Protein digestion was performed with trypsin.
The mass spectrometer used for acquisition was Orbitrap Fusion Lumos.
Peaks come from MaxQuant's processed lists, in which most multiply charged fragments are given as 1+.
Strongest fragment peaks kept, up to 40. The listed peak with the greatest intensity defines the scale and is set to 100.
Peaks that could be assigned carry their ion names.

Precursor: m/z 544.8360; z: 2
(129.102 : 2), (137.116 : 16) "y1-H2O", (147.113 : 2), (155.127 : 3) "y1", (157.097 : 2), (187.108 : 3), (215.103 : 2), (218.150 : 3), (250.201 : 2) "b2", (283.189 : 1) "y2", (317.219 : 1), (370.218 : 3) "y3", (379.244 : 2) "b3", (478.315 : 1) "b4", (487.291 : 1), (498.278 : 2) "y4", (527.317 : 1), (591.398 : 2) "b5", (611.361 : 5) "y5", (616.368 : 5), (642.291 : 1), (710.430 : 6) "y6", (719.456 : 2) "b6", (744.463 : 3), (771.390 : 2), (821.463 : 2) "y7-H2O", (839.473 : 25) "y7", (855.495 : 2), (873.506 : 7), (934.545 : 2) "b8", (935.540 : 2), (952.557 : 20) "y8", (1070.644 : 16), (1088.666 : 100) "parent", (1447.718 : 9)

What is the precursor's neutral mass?
Subtract 1.00728 from the m/z and multiply the result by 2: 1087.657 Da.

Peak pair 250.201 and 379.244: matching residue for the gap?
Observed 129.043, residue mass 129.043, matched to glutamate (E).

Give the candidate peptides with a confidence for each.
K[Label:13C(6)15N(2)]LEVLQSQK[Label:13C(6)15N(2)]
Confidence in the match: very strong, 99%

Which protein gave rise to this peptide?
Tyrosine-protein phosphatase non-receptor type 6 (PTPN6, P29350), residues 522 to 530.

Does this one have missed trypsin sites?
Count: 0.

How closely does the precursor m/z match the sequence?
The theoretical m/z is 544.8359, which gives an error of +0.2 ppm.